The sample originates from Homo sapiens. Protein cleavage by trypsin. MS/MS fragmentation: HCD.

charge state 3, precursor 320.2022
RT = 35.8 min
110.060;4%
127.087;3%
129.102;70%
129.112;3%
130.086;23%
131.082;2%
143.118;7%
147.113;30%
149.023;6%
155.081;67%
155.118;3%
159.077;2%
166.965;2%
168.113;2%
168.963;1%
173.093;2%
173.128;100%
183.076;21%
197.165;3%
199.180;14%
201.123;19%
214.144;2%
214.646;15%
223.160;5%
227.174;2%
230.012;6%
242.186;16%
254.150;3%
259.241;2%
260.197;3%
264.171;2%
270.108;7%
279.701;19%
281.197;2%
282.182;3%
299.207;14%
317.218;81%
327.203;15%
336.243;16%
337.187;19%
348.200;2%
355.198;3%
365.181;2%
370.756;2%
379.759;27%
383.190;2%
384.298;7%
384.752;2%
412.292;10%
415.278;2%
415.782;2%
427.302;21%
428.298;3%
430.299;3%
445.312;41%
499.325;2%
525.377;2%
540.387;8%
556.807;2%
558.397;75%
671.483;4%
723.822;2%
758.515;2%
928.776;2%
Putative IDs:
- EASLLKGLK (99%)
Mods: none
Molecular formula: C43H79N11O13
Precursor error: -1.2 ppm
Share of listed intensity explained: 77%
Observed mass: 957.585 Da
Order taken from the database: none
Explained peaks:
mz,ion
173.128,internal SL-CO
317.218,y3
558.397,y5
129.102,y1-H2O
445.312,y4
147.113,y1
379.759,y7^2
130.086,y1-NH3
183.076,b2-H2O
427.302,y4-H2O
279.701,y5^2
201.123,internal SL
336.243,y6^2
242.186,y2-H2O
214.646,y4-NH3^2
199.180,internal LL-CO
299.207,y3-H2O
412.292,internal LLKG
270.108,b3-H2O
223.160,y4^2
671.483,y6
260.197,y2
173.093,a2
415.278,y8^2
758.515,y7
131.082,internal AS-CO
383.190,b4-H2O
159.077,internal AS
227.174,internal LL
370.756,y7-H2O^2